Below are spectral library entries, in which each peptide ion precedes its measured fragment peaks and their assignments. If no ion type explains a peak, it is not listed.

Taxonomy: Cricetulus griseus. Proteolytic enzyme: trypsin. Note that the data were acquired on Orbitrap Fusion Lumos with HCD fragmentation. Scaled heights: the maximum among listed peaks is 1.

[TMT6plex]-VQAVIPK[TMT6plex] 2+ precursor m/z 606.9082
200.103;0.03 <QA internal>
230.170;0.62 <cleaved tag>
299.172;0.08 <QAV internal>
301.244;0.20 <a1>
329.239;0.23 <b1>
376.277;0.17 <y1>
412.256;0.01 <QAVI internal>
429.303;0.03 <a2>
457.297;0.20 <b2>
473.328;1.00 <y2>
500.341;0.08 <a3>
528.335;0.34 <b3>
568.402;0.02 <y3-H2O>
586.413;0.15 <y3>
598.395;0.03 <p-NH3++>
599.408;0.08 <a4>
627.403;0.55 <b4>
685.481;0.10 <y4>
712.493;0.04 <a5>
740.487;0.42 <b5>
756.518;0.06 <y5>
867.551;0.03 <y6-NH3>
884.578;0.09 <y6>
Chance of being right: 99%

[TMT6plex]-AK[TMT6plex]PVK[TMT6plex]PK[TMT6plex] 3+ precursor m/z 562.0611
230.170;1.00 <cleaved tag>
273.212;0.10 <a1>
301.207;0.21 <b1>
329.737;0.10 <b2++>
376.276;0.13 <y1>
455.317;0.04 <y2-H2O>
473.328;0.61 <y2>
513.858;0.20 <y5++>
554.387;0.07 <K[TMT6plex]PV internal>
606.426;0.24 <b5++>
630.472;0.11 <a2>
658.466;0.27 <b2>
692.486;0.12 <y6++>
755.514;0.09 <b3>
830.587;0.07 <y3>
854.584;0.05 <b4>
1026.708;0.32 <y5>
Chance of being right: 99%